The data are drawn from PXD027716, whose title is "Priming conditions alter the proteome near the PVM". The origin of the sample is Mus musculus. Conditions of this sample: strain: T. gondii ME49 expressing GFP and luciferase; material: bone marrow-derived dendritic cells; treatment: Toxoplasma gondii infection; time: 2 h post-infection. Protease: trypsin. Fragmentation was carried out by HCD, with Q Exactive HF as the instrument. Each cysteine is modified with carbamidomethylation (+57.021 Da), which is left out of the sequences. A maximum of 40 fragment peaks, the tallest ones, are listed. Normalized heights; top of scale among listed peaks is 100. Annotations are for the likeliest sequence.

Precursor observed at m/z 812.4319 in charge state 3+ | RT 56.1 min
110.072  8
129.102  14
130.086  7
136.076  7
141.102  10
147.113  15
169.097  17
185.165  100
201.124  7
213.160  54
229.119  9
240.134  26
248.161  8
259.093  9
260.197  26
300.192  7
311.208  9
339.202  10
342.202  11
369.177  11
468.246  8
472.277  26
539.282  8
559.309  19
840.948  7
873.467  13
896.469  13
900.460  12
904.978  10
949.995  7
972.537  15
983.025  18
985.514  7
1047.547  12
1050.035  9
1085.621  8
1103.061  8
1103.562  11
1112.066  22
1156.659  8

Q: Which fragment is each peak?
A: {"immonium H": 110.072, "y(1)-H2O": 129.102, "y(1)-NH3": 130.086, "y(1)": 147.113, "a(2)": 185.165, "SI internal": 201.124, "b(2)": 213.160, "VE internal": 229.119, "EE internal": 259.093, "y(2)": 260.197, "b(3)": 342.202, "y(4)": 472.277, "y(5)": 559.309, "y(16)++": 840.948, "y(8)": 873.467, "y(17)-NH3++": 896.469, "y(17)++": 904.978, "y(9)": 972.537, "y(19)++": 983.025, "y(20)++": 1047.547, "y(10)": 1085.621, "y(21)-H2O++": 1103.061, "y(21)-NH3++": 1103.562, "y(21)++": 1112.066, "y(11)": 1156.659}

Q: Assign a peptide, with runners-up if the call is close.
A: LVEEGVQNATTHAIVNSISPDLK, probability 0.99

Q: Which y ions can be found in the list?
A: y1, y2, y4, y5, y8, y9, y10, y11, y16, y17, y19, y20 and y21.

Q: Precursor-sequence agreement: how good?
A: By calculation the m/z is 812.4307, which means an error of +1.4 ppm.

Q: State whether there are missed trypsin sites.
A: No, none.